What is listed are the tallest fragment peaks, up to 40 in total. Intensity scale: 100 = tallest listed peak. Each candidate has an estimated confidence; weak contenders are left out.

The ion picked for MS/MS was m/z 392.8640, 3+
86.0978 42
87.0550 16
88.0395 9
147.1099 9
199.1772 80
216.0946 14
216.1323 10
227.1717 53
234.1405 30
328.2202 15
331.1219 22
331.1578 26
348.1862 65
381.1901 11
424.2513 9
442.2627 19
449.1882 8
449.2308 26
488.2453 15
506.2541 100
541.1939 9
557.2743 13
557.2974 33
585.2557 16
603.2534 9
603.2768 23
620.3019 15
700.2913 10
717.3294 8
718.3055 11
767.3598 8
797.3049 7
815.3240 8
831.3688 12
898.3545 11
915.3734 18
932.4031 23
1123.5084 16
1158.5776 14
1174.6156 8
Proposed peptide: LLTNDNGTNSK (0.99)
Mods: none; Precursor error: -6.8 ppm; Matched intensity: 80%; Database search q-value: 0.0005; Order not shown by the fragments: none
Fragment annotation:
86.0978 42 imm L/I
87.0550 16 imm N
88.0395 9 imm D
147.1099 9 y1
199.1772 80 a2
216.0946 14 internal-TN
216.1323 10 y2-H2O
227.1717 53 b2
234.1405 30 y2
328.2202 15 b3
331.1219 22 internal-TND
331.1578 26 y3-NH3
348.1862 65 y3
381.1901 11 unknown
424.2513 9 b4-H2O
442.2627 19 b4
449.1882 8 unknown
449.2308 26 y4
488.2453 15 y5-H2O
506.2541 100 y5
541.1939 9 unknown
557.2743 13 unknown
557.2974 33 b5
585.2557 16 unknown
603.2534 9 unknown
603.2768 23 y6-NH3
620.3019 15 y6
700.2913 10 unknown
717.3294 8 y7-H2O
718.3055 11 y7-NH3
767.3598 8 unknown
797.3049 7 unknown
815.3240 8 unknown
831.3688 12 y8-H2O
898.3545 11 unknown
915.3734 18 unknown
932.4031 23 y9-H2O
1123.5084 16 unknown
1158.5776 14 unknown
1174.6156 8 unknown

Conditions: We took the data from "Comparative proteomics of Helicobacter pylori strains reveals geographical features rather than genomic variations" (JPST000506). Experimental condition: organism: Helicobacter pylori. The proteins were cleaved with trypsin.